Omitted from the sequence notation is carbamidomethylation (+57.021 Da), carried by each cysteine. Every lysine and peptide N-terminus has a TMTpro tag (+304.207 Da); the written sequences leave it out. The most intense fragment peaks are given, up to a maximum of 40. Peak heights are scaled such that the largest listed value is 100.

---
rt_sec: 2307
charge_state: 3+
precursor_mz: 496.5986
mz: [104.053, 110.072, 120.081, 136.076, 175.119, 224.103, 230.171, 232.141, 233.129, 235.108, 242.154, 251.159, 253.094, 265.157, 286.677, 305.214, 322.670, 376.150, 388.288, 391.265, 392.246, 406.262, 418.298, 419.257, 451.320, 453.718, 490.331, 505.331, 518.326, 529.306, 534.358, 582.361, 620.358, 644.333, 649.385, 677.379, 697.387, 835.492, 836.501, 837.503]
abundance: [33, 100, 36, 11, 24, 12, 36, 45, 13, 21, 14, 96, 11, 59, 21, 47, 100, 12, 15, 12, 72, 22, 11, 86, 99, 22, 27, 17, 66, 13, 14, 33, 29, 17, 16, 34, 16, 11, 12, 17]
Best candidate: SHDFDMK, probability 0.99
Theoretical neutral mass: 1486.7735 Da | Mass error: +0.3 ppm | Share of listed intensity explained: 49% | Bonds covered: 6 of 6 | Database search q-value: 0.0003 | Order not shown by the fragments: none
Peaks accounted for:
mz,ion
104.053,imm. M
110.072,imm. H
120.081,imm. F
253.094,int HD
265.157,b(2)²⁺
305.214,cleaved tag
322.670,b(3)²⁺
392.246,b(1)
451.320,y(1)
453.718,b(5)²⁺
529.306,b(2)
582.361,y(2)
644.333,b(3)
697.387,y(3)

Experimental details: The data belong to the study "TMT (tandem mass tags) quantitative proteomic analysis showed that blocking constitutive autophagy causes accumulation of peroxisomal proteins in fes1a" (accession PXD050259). The sample was taken from Arabidopsis thaliana. Sample details: material: seedlings; medium: MS solid medium. The proteins were cleaved with trypsin. Measured on Q Exactive HF (HCD).